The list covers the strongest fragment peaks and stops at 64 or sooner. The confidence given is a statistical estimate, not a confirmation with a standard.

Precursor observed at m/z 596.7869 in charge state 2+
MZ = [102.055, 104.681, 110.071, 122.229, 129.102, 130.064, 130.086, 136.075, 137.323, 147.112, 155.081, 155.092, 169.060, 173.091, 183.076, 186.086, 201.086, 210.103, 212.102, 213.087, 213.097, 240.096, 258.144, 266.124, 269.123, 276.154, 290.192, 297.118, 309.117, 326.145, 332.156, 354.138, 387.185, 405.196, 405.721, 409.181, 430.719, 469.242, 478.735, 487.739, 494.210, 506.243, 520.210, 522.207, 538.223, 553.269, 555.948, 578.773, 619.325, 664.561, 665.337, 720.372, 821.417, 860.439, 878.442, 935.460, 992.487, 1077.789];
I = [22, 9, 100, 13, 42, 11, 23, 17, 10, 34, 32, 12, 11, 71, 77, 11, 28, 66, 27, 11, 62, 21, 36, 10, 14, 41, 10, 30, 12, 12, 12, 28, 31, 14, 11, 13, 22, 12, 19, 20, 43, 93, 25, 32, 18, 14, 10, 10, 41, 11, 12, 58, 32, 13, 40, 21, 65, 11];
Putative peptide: EAGGGTTITEEK
Estimated confidence: 0.99
Molecular formula: C48H81N13O22 | Precursor mass error: -2.2 ppm | Share of listed intensity explained: 57% | Bond coverage: 10 of 11 | Protein: Microtubule-associated protein 1B-like (LOC116297751, A0A6P8IAZ9) | Location: 682-693 | Measured neutral mass: 1191.559 Da | Residues the ladder does not order: E1-A2
Explained peaks:
  102.06 a1
  129.10 y1-H2O
  130.09 y1-NH3
  147.11 y1
  173.09 a2
  183.08 b2-H2O
  186.09 int AGG
  201.09 b2
  240.10 b3-H2O
  258.14 y2-H2O
  276.15 y2
  297.12 b4-H2O
  354.14 b5-H2O
  387.19 y3-H2O
  405.20 y3
  430.72 y8-H2O^2
  487.74 y10-H2O^2
  506.24 y4
  619.33 y5
  720.37 y6
  821.42 y7
  860.44 y8-H2O
  878.44 y8
  935.46 y9
  992.49 y10

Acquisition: Species: Actinia fragacea. Proteome survey of the sea anemone Actinia fragacea, comparing the venomous nematocyst extract with four tissues (acrorhagi, tentacles, mesenteric filaments, column) and mucus secretion. Nematocysts were isolated from pooled tentacles of specimen batches, and tissues and mucus were dissected from three specimens, to catalogue toxins, antimicrobial peptides and other bioactive proteins. Digest: trypsin. MS instrument: Q Exactive HF.